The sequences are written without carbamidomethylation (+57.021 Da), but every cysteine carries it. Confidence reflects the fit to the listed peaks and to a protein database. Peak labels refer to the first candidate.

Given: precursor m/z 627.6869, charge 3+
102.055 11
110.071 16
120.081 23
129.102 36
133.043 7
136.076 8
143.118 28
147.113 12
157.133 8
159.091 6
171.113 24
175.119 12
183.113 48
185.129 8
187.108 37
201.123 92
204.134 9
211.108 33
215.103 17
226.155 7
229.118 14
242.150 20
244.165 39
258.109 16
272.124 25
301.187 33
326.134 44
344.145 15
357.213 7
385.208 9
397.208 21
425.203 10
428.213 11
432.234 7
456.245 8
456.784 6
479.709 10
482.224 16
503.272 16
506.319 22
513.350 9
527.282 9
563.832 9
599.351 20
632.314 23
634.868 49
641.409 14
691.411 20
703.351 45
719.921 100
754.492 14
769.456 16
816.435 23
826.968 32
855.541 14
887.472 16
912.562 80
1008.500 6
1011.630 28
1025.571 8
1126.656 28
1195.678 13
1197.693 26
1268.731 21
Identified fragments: {"y(1) +K": 147.113, "y(2) +P": 244.165, "y(4) +RL": 513.350, "y(5) +Q": 641.409, "y(6) +L": 754.492, "y(7) +T": 855.541, "y(8) +G": 912.562, "y(8)^2+": 456.784, "y(9) +V": 1011.630, "y(9)^2+": 506.319, "y(10) +D": 1126.656, "y(10)^2+": 563.832, "y(11) +A": 1197.693, "y(11)^2+": 599.351, "y(12) +A": 1268.731, "y(12)^2+": 634.868, "y(13)^2+ +L": 691.411, "y(14)^2+ +G": 719.921, "y(15)^2+ +V": 769.456, "y(16)^2+ +D": 826.968, "b(2) +EV": 229.118, "b(3) +D": 344.145, "y(1)-H2O": 129.102, "y(2)-H2O": 226.155, "b(2)-H2O": 211.108, "b(3)-H2O": 326.134, "b(4)-H2O": 425.203, "b(5)-H2O": 482.224, "b(11)-H2O": 1008.500, "a(1)": 102.055, "a(2)": 201.123, "int(LA-CO)": 157.133, "int(LA)": 185.129, "int(VD-CO)": 187.108, "int(VD)": 215.103, "int(LQ)": 242.150, "int(AAD)": 258.109, "int(DVG)": 272.124, "int(DVGL)": 385.208}
Interpretation: EVDVGLAADVGTLQRLPK, probability 99%
Modifications: none | Formula: C82H141N23O27 | Error: +1.1 ppm | Intensity explained: 70% | Protein: Delta(3,5)-Delta(2,4)-dienoyl-CoA isomerase, mitochondrial (ECH1, Q13011) | Protein positions: 197-214 | Organism: Homo sapiens | Order taken from the database: E1-V2, R15-L16
Probably co-isolated: AVCM[Oxidation]LSNTTAIAEAWAR, charge 3, m/z 627.64; its peaks: b(2) 171.113, y(1) 175.119, y(3) 432.234, y(4) 503.272, y(5) 632.314, y(6) 703.351, y(7) 816.435, y(8) 887.472

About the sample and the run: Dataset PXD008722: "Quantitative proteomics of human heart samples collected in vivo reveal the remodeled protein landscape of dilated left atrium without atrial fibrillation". The sample comes from Homo sapiens. Sample details: material: right atrium biopsy; clinical group: mitral valve regurgitation; fraction: 5. Digestion protease: trypsin. Fragmentation by HCD; spectra measured on Q Exactive.